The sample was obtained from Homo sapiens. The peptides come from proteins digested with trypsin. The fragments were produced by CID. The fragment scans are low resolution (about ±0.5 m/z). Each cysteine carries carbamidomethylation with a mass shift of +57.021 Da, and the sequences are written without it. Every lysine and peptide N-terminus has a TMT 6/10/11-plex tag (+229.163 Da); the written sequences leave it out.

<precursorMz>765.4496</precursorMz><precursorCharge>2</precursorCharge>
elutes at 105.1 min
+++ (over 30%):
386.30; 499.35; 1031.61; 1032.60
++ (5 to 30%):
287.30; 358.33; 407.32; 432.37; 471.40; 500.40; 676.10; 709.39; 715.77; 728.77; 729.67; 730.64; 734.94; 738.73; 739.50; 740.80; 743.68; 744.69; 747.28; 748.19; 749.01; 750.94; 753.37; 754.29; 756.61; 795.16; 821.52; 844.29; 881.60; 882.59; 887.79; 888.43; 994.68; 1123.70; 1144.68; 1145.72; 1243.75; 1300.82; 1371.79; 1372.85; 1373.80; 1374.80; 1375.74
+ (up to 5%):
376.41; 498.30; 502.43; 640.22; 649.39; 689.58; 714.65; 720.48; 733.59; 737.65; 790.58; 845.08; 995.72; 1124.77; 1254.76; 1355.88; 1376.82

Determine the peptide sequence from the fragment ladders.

Precursor m/z = 765.4496, charge = 2+, neutral mass = 1528.885 Da.

y ions: C-terminus first, starting mass water plus a proton (19.018):
y? 407.32: +388.30 = a gap, left open
y? 649.39: +242.07 = a mass that would fit E + L/I, or N + Q
y? 720.48: +71.09 = A
y? 821.52: +101.04 = T
y? 1031.61: +210.09 = a mass that would fit L/I + P
y? 1144.68: +113.07 = L/I
y? 1243.75: +99.07 = V
Difference between MH+ and the last y ion: 286.14 = G with the terminal +229.16

With a proton (1.007) as the starting point, the b ladder from the N-terminus reads:
b1 287.30: +286.29 = G with the terminal +229.16
b2 386.30: +99.00 = V
b3 499.35: +113.05 = L/I
b5 709.39: +210.04 = a mass that would fit L/I + P
b7 881.60: +172.21 = a mass that would fit A + T, or D + G
b8 994.68: +113.08 = L/I
b9 1123.70: +129.02 = E
b10 1254.76: +131.06 = M
b11 1355.88: +101.12 = T
From the final b ion to the whole peptide (MH+ minus water): 156.00 = R

Result: GVL[gap 210.04]TALEMTR, incomplete where a mass is shown. Leu and Ile weigh the same, so both are written L.

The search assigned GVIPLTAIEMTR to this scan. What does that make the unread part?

Gap 210.04 -> PL (210.137)
The peptide's calculated mass is 1528.885 Da.

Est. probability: 0.99
Peaks accounted for:
y9	1031.61
b3	499.35
y9 isotope	1032.60
b2	386.30
y10	1144.68
prec-18^2	756.61
a2	358.33
b9	1123.70
b8	994.68
b7	881.60
b1	287.30
y10 isotope	1145.72
a3	471.40
y3	407.32
b5	709.39
b3 isotope	500.40
y7	821.52
b7 isotope	882.59
y11	1243.75
b10	1254.76
b9 isotope	1124.77
b8 isotope	995.72
y5	649.39
b11	1355.88
y6	720.48